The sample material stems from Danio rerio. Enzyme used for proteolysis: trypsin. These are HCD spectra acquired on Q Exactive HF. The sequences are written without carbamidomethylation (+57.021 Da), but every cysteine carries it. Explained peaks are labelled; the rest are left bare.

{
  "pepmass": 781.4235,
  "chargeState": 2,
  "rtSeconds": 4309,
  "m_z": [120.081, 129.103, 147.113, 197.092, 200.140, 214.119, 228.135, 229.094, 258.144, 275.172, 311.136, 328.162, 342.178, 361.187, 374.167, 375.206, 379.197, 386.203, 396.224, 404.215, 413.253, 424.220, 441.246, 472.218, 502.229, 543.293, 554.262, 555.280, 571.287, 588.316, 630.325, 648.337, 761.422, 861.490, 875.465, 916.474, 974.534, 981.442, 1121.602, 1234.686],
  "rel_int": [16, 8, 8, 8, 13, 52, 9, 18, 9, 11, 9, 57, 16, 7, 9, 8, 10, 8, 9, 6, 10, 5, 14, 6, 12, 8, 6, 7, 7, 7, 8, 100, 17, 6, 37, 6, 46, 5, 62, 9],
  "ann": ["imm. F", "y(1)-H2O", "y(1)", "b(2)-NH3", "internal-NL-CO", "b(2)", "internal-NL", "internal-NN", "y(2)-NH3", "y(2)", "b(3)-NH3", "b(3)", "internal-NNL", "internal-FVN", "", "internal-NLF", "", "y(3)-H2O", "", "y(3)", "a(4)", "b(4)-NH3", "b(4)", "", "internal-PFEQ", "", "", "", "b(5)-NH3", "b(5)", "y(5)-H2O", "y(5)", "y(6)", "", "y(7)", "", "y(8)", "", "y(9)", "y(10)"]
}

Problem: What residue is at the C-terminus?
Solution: Residue: lysine (K).

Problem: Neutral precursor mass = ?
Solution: M = (m/z − 1.00728) × 2 = 1560.832 Da.

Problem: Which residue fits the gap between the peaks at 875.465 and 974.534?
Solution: The spacing comes out at 99.069. That corresponds to valine (V), residue mass 99.068.

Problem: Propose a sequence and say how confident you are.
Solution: VNNLFVNLPFEQK
Chance of being right: 0.99

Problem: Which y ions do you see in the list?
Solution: y1, y2, y3, y5, y6, y7, y8, y9 and y10.

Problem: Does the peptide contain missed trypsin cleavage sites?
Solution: None were missed.

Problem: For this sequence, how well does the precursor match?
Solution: Computed m/z 781.4223, giving +1.5 ppm error.